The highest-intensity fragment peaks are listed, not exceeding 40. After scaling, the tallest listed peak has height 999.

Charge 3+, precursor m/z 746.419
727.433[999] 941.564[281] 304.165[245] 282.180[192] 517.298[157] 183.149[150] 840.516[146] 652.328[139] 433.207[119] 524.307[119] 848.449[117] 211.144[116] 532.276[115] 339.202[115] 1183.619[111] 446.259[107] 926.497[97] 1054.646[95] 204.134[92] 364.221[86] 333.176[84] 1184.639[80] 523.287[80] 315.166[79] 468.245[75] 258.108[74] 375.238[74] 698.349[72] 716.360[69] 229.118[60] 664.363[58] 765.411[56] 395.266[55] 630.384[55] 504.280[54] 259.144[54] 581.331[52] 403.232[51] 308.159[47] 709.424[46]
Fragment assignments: y2 +GK 204.13; y3 +E 333.18; y4 +L 446.26; y5 +A 517.30; y6 +L 630.38; y7 +P 727.43; y7²⁺ 364.22; y8 +I 840.52; y9 +T 941.56; y10 +L 1054.65; b3 +VGF 304.17; b4 +V 403.23; b5 +E 532.28; b7 +PS 716.36; b9 +PI 926.50; y3-H2O 315.17; y7-H2O 709.42; b7-H2O 698.35; a4 375.24; a5 504.28; internal PI-CO 183.15; internal PI 211.14; internal VE 229.12; internal QE 258.11; internal PLA 282.18; internal PIQ 339.20; internal IPLA 395.27; internal GFVE 433.21; internal PIQE 468.25; internal PSPIQ 523.29; internal PLALE 524.31; internal PIQEL 581.33; internal PSPIQE 652.33
Peptide: VGFVEPSPIQELTIPLALEGK (confidence 0.99)
Molecular formula: C104H169N23O31; Intensity explained: 89%; Neutral mass: 2236.235 Da

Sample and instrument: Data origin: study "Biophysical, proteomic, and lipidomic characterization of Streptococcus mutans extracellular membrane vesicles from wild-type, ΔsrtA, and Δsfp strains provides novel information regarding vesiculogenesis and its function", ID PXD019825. Taxonomy: Streptococcus mutans serotype C. Conditions of this sample: material: cytoplasmic membrane; medium: Terleckyj defined medium; genotype: sfp deletion. The proteins were cleaved with trypsin. The experiment used Q Exactive HF as its mass spectrometer.